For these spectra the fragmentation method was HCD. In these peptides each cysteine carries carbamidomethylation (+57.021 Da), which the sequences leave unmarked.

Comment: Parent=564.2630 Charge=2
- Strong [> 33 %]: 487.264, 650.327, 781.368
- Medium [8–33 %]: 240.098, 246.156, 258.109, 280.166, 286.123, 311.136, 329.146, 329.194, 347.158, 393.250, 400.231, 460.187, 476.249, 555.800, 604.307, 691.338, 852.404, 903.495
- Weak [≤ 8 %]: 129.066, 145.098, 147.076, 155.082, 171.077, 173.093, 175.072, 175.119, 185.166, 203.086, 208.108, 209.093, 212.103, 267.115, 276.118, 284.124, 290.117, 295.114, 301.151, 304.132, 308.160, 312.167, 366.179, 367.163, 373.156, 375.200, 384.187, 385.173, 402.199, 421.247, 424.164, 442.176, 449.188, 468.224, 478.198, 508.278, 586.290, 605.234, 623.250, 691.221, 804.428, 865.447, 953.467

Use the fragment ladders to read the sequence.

Precursor m/z 564.2630 at 2+ works out to 1126.511 Da neutral mass.

We read the y series from the C-terminus, starting from water plus a proton (19.018):
y1 175.119: +156.101 = R
y3 329.194: +154.075 = a gap that fits G + P (order open)
y4 400.231: +71.037 = A
y5 487.264: +87.033 = S
y6 650.327: +163.063 = Y
y7 781.368: +131.041 = M
y8 852.404: +71.036 = A
Difference between MH+ and the last y ion: 275.11 = a gap that fits F + Q, or K + M(+15.99) (order open)

b series, reading in from the N-terminus, initial value a proton (1.007):
b2 175.072: +174.065 = perhaps S + S
b3 276.118: +101.046 = T
b4 347.158: +71.040 = A
b5 478.198: +131.040 = M

That gives [174.065]TAMYSA[154.075]R; these steps do not settle the rest.

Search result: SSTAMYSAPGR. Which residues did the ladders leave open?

- SS: calculated 174.064, observed 174.065
- PG: calculated 154.074, observed 154.075
Peptide mass: 1126.508 Da (calculated).

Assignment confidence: 99%
Identified fragments: 145.098 = int TA-CO | 147.076 = a(2) | 155.082 = int PG | 173.093 = int TA | 175.072 = b(2) | 175.119 = y(1) | 203.086 = int AM | 258.109 = b(3)-H2O | 267.115 = int MY-CO | 276.118 = b(3) | 286.123 = int TAM-H2O | 295.114 = int MY | 304.132 = int TAM | 312.167 = y(3)-NH3 | 329.146 = b(4)-H2O | 329.194 = y(3) | 347.158 = b(4) | 400.231 = y(4) | 460.187 = b(5)-H2O | 468.224 = y(9)-H2O++ | 478.198 = b(5) | 487.264 = y(5) | 623.250 = b(6)-H2O | 650.327 = y(6) | 781.368 = y(7) | 852.404 = y(8)